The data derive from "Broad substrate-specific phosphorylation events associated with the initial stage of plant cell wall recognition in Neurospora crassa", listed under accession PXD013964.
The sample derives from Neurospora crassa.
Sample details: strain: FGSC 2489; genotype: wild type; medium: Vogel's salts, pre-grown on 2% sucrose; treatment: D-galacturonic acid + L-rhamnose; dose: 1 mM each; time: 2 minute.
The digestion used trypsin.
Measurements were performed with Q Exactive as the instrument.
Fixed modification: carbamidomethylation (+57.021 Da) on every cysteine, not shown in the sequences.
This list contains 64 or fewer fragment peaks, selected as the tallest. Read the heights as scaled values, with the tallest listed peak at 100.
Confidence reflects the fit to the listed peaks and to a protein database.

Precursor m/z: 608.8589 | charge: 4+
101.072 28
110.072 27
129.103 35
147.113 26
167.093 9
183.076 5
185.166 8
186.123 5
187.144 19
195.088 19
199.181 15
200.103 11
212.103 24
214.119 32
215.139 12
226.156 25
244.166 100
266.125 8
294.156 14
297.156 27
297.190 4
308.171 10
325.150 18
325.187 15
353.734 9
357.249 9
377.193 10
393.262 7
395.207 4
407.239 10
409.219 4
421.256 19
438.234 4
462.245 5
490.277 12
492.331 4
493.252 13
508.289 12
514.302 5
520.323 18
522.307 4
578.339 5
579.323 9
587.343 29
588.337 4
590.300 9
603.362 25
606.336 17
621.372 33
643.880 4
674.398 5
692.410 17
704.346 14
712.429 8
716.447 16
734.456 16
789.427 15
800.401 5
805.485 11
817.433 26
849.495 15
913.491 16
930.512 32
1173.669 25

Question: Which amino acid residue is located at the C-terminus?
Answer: That is lysine (K).

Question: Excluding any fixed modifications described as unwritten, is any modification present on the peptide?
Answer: The answer is no.

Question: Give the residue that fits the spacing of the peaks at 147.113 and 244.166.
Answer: Delta = 97.053; match: proline (P) (residue mass 97.053).

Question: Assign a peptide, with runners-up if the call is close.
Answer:
- LLGHVTIAQGGVLPNIHQNLLPK [0.99]

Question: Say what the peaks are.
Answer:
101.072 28 imm. Q
110.072 27 imm. H
129.103 35 y1-H2O
147.113 26 y1
167.093 9 ?
183.076 5 ?
185.166 8 ?
186.123 5 ?
187.144 19 ?
195.088 19 ?
199.181 15 a2
200.103 11 ?
212.103 24 ?
214.119 32 internal GGV
215.139 12 ?
226.156 25 y2-H2O
244.166 100 y2
266.125 8 ?
294.156 14 internal GHV
297.156 27 ?
297.190 4 ?
308.171 10 internal LGH
325.150 18 ?
325.187 15 internal LPN
353.734 9 ?
357.249 9 y3
377.193 10 ?
393.262 7 a4
395.207 4 internal GHVT
407.239 10 internal LGHV
409.219 4 ?
421.256 19 b4
438.234 4 ?
462.245 5 internal PNIH
490.277 12 ?
492.331 4 a5
493.252 13 internal NIHQ
508.289 12 ?
514.302 5 ?
520.323 18 b5
522.307 4 ?
578.339 5 ?
579.323 9 ?
587.343 29 y10^2
588.337 4 ?
590.300 9 ?
603.362 25 b6-H2O
606.336 17 ?
621.372 33 b6
643.880 4 y11^2
674.398 5 ?
692.410 17 ?
704.346 14 internal PNIHQN
712.429 8 y6
716.447 16 b7-H2O
734.456 16 b7
789.427 15 ?
800.401 5 ?
805.485 11 b8
817.433 26 ?
849.495 15 y7
913.491 16 ?
930.512 32 ?
1173.669 25 y10